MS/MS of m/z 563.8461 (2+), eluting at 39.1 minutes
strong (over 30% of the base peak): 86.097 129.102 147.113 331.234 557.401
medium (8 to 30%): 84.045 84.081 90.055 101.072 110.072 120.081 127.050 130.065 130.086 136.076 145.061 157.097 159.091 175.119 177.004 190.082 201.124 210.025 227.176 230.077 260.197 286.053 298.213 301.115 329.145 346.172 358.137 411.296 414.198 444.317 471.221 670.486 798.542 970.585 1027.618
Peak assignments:
mz,ion
147.11,y1
260.20,y2
331.23,y3
444.32,y4
557.40,y5
670.49,y6
798.54,y7
970.59,y8
1027.62,y9
157.10,b2
329.15,b3
130.09,y1-17
129.10,a2
227.18,int IL
230.08,int GD[Carbamidomethyl]
298.21,int LLA
301.12,int D[Carbamidomethyl]Q
358.14,int GD[Carbamidomethyl]Q
411.30,int ILLA
414.20,int D[Carbamidomethyl]QI
471.22,int GD[Carbamidomethyl]QI
84.05,Imm-Q-17
84.08,Imm-K-17
86.10,Imm-L/I
101.07,Imm-Q
Rank 1: VGD[Carbamidomethyl]QILLAIK (75%); [Carbamidomethyl]-VGDQILLAIK (15%)
The fragments leave the site open.

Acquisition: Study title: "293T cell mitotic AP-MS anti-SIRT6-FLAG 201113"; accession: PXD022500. Source species: Homo sapiens. Sample conditions: strain: HEK293T; material: cells; treatment: paclitaxel (mitotic arrest); time: mitosis; medium: DMEM with 10% fetal bovine serum; extract: anti-FLAG immunoprecipitation, in-gel digest. Enzymatic digestion was performed using trypsin. Instrument and fragmentation method: Q Exactive HF, HCD.